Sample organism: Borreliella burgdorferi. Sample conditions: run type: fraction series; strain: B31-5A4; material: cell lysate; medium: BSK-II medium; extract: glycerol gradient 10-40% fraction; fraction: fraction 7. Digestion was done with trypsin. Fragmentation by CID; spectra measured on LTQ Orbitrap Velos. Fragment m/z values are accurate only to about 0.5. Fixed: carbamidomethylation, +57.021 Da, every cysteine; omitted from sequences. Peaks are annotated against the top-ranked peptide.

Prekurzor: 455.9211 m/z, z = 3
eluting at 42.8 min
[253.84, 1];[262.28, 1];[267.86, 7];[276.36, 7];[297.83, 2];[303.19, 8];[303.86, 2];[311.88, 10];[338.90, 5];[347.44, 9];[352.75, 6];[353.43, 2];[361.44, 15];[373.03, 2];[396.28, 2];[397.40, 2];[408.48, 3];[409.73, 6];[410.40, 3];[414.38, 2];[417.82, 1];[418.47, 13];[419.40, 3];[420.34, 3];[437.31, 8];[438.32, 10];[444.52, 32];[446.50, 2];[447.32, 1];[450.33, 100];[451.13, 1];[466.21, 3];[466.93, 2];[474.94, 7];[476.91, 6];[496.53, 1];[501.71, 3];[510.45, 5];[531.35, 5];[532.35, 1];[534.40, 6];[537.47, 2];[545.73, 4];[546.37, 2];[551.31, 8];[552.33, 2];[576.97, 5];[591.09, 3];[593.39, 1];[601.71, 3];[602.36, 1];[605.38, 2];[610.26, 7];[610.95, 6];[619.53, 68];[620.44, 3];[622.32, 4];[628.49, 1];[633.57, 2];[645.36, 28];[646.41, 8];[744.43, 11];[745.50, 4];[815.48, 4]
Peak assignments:
450.33,parent-H2O^3
619.53,y12^2
645.36,y6
361.44,b7^2
418.47,b8^2
744.43,y7
311.88,b6^2
551.31,b5
646.41,y6+i
474.94,b9^2
476.91,y9^2
510.45,b10^2
531.35,y5
622.32,b6
815.48,y8
745.50,y7+i
414.38,b4
552.33,b5+i
532.35,y5+i
Leading candidate: KGIDHAVNLAAEK
Confidence: secure, 99%
Modified residues: none
Monoisotopic mass: 1364.7412 Da
From protein: Chaperonin GroEL (groEL, P0C923)
Location: 117-129
Species: Borreliella burgdorferi
Precursor neutral mass: 1364.741 Da
Stretches of unproven order: G2-D4, A11-K13